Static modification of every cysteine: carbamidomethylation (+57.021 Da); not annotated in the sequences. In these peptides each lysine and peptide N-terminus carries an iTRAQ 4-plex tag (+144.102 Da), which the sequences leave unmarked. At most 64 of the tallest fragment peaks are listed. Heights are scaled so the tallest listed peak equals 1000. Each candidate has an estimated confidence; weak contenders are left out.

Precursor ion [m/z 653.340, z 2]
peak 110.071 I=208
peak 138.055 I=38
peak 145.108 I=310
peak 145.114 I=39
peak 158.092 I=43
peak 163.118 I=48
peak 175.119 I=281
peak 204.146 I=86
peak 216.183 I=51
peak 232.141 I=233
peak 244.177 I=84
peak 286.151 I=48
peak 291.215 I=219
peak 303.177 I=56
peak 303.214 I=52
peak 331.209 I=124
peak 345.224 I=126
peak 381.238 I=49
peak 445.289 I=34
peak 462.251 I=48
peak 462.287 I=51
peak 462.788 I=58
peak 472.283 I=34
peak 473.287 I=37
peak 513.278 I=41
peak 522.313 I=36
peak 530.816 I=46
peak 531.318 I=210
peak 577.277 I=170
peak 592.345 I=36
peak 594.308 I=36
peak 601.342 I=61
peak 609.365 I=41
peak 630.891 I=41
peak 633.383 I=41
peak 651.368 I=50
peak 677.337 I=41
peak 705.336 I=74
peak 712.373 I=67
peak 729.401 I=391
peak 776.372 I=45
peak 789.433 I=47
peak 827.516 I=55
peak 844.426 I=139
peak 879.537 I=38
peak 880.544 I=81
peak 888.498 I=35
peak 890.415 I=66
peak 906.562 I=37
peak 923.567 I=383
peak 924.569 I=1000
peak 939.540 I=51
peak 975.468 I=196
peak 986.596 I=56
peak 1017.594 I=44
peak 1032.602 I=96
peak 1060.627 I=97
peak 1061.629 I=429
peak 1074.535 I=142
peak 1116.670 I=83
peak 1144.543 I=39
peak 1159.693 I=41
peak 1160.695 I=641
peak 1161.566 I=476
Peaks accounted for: 175.119 = y1 +R; 303.177 = y2 +Q; 601.342 = y5 +ANL; 729.401 = y6 +Q; 844.426 = y7 +D; 975.468 = y8 +M; 1074.535 = y9 +V; 232.141 = b1 +S; 331.209 = b2 +V; 462.251 = b3 +M; 577.277 = b4 +D; 705.336 = b5 +Q; 776.372 = b6 +A; 890.415 = b7 +N; 158.092 = y1-NH3; 286.151 = y2-NH3; 513.278 = y4-NH3; 712.373 = y6-NH3; 204.146 = a1; 303.214 = a2; 677.337 = a5; 145.108 = intact tag
Putative IDs: {"SVMDQANLQR": "99%"}
PTMs: only the fixed ones | Chemical formula: C50[13C]3H92N17[15N]O18S | Intensity explained: 34% | Neutral mass: 1304.665 Da | Order not fixed by the main ion series: none

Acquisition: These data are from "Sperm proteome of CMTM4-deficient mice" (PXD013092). Sample from Mus musculus. Sample conditions: material: sperm; itraq mix: Cmtm4 knockout and wild type. Digestion was done with trypsin. The mass spectrometer was Q Exactive.